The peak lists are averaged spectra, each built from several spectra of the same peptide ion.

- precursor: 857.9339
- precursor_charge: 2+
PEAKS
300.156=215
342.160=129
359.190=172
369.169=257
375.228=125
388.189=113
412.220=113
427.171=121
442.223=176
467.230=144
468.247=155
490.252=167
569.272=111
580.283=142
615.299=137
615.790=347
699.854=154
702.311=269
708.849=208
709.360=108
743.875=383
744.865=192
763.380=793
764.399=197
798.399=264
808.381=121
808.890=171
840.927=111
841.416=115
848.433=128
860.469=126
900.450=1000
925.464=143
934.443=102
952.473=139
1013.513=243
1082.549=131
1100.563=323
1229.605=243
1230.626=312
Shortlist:
#1 VEASVESLHSSVDSIR, 99%
Modified residues: none
Calculated monoisotopic mass: 1713.8533 Da
Intensity explained: 65%
Cleavages seen: 10 of 15
Peak labels: 300.156 b3; 369.169 b4-H2O; 375.228 y3; 442.223 y8-NH3^2+; 468.247 b5-H2O; 490.252 y4; 615.299 b6; 699.854 y13-NH3^2+; 702.311 b7; 743.875 y14^2+; 763.380 y7; 808.381 y15^2+; 808.890 y15^2+ 13C; 900.450 y8; 934.443 b9-H2O; 952.473 b9; 1013.513 y9; 1082.549 y10-H2O; 1100.563 y10; 1229.605 y11; 1230.626 y11 13C

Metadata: Biological source: Zea mays. Tandem mass spectra were obtained by CID.